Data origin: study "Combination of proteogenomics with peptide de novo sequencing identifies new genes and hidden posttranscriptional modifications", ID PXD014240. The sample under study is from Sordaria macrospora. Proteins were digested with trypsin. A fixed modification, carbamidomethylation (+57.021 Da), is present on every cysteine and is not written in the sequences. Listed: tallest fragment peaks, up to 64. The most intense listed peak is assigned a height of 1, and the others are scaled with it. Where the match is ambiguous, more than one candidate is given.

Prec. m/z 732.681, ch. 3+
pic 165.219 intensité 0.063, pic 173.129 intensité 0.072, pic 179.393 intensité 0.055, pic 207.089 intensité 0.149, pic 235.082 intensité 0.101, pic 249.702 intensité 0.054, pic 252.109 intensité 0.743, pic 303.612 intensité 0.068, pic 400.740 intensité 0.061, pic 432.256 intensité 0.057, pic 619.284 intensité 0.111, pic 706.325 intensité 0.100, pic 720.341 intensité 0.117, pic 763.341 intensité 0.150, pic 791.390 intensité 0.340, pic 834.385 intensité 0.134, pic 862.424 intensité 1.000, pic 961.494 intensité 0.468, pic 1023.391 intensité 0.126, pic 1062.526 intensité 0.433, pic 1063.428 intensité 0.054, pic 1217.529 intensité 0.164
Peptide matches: {"HNPQAASGAGGDATVAANDKTDK": "90%"}
Calculated mass: 2195.0203 Da; Explained intensity: 84%; Protein match: C-CAP/cofactor C-like domain-containing protein (SMACR_03695, A0A8S9A1S2); Position in protein: 107-129; Organism: Sordaria macrospora
Assignments:
720.34 → y6
791.39 → y7
862.42 → y8
961.49 → y9
1062.53 → y10
252.11 → b2
619.28 → b6
706.33 → b7
763.34 → b8
834.39 → b9
235.08 → b2-NH3
1217.53 → b14-H2O